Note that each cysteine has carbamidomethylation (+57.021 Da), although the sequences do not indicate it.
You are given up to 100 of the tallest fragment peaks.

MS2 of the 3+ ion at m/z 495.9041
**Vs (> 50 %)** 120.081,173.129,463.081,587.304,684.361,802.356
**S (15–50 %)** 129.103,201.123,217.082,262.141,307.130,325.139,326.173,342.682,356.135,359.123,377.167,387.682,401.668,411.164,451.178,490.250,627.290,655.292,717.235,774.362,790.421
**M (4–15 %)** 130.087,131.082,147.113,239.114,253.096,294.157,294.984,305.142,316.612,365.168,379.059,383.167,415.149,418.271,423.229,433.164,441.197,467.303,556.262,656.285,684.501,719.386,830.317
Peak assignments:
y1+	147.113
y2+	262.141
y3+	377.167
y4+	490.250
y5+	587.304
y5++	294.157
y6+	684.361
y6++	342.682
b4+	411.164
b6+	655.292
b7+	802.356
y1-H2O+	129.103
y1-NH3+	130.087
b8-H2O++	441.197
a2+	131.082
a4+	383.167
a6+	627.290
a7+	774.362
internal TD	217.082
internal DH	253.096
internal PLD	326.173
internal PPLD	423.229
Imm-F	120.081
Top hit: GTDHPFFPPLDDK - secure
Calculated mass: 1484.6936 Da; Intensity explained: 52%; Backbone bonds with an ion: 8 of 12; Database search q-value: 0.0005; Protein: DNA, SC113 (AO090120000370, Q2U658); Position in protein: 330-342; Protein's organism: Aspergillus oryzae; Neutral mass: 1484.690 Da; Order not fixed by the main ion series: G1-H4, P5-F6

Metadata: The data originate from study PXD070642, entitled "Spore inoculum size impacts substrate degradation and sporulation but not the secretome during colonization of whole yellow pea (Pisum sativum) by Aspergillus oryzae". The study covers Lathyrus oleraceus and Aspergillus oryzae RIB40. Aqueous extracts of colonized peas; SDC lysis, TCEP/CAA reduction-alkylation, Lys-C/trypsin digestion, C18 cleanup; nanoLC C18 85 min gradient, Orbitrap Exploris 480 DDA HCD, technical triplicates. Sample details: material: aqueous extract of colonized pea; time: 7 days; medium: whole yellow pea (solid-state fermentation). Digestion enzyme: trypsin. The instrument was Orbitrap Exploris 480.